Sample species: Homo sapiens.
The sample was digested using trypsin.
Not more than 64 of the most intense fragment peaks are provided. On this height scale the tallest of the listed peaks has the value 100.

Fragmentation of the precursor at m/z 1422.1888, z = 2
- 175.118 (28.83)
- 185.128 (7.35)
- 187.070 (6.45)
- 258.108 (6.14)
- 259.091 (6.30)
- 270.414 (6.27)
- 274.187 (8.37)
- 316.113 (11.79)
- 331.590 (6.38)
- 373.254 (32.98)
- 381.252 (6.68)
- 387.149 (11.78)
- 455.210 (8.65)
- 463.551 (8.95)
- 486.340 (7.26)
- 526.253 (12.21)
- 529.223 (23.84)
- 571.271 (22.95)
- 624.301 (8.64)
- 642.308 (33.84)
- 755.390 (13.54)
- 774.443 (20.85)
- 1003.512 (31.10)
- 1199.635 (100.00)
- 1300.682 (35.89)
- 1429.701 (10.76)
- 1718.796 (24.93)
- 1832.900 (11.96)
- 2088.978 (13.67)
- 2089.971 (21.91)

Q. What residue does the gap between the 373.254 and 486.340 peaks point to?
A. A residue mass of 113.084, that of leucine or isoleucine (L/I), matches the observed gap of 113.086.

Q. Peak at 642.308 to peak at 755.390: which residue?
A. Observed difference: 113.082. Matching residue: leucine or isoleucine (L/I). Residue mass: 113.084.

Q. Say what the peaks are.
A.
  175.118 y1 +R
  274.187 y2 +V
  373.254 y3 +V
  486.340 y4 +I
  774.443 y7 +NSS
  1003.512 y9 +ND
  1199.635 y11 +PV
  1300.682 y12 +T
  1718.796 y15 +C(+57.02)EE
  2088.978 y19
  185.128 b2 +LA
  571.271 b6
  642.308 b7 +A
  755.390 b8 +L
  624.301 b7-H2O
  187.070 GE internal
  258.108 AGE internal
  259.091 EE internal
  316.113 GEE internal
  387.149 AGEE internal
  2089.971 y19 13C

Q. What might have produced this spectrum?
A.
#1 LAGEEAALGAELC(+57.02)EETPVNDNSSIVVR (high)